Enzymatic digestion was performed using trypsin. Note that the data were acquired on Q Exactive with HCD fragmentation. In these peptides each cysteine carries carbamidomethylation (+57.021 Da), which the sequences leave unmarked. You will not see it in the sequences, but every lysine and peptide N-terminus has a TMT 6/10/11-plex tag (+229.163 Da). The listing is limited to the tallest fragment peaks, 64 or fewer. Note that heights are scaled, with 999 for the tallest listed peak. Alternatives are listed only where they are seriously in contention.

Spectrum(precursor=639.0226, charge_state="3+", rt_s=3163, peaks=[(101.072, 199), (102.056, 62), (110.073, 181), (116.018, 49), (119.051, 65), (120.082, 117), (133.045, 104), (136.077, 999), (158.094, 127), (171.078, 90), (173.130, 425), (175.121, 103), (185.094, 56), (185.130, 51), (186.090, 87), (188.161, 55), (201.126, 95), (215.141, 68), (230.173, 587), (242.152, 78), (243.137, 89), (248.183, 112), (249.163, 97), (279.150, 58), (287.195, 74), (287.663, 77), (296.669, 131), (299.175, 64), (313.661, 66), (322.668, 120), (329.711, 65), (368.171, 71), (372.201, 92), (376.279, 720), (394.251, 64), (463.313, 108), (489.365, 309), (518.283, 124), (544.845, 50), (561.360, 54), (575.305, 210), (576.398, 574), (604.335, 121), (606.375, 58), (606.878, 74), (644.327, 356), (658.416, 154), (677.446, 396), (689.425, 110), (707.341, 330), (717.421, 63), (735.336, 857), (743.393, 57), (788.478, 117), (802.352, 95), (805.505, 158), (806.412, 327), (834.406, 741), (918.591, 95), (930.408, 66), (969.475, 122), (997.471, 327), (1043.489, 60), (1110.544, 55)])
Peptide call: GSGSGCVYLQTSLK (near certain)
Modified residues: only the fixed ones
Molecular formula: C77[13C]8H141N19[15N]2O26S
Mass error: +9.0 ppm
Cleavages seen: 11 of 13
Precursor neutral mass: 1914.046 Da
Labelled peaks:
ion	m/z
imm. Q	101.072
imm. C(cam)	133.045
imm. Y	136.077
int SL-CO	173.130
int SL	201.126
whole tag	230.173
int LQ	242.152
b(1)	287.195
y(1)	376.279
y(5)-H2O++	394.251
y(2)	489.365
b(4)	518.283
b(5)	575.305
y(3)	576.398
y(4)	677.446
a(6)	707.341
b(6)	735.336
y(5)-NH3	788.478
y(5)	805.505
a(7)	806.412
b(7)	834.406
y(6)	918.591
a(8)	969.475
b(8)	997.471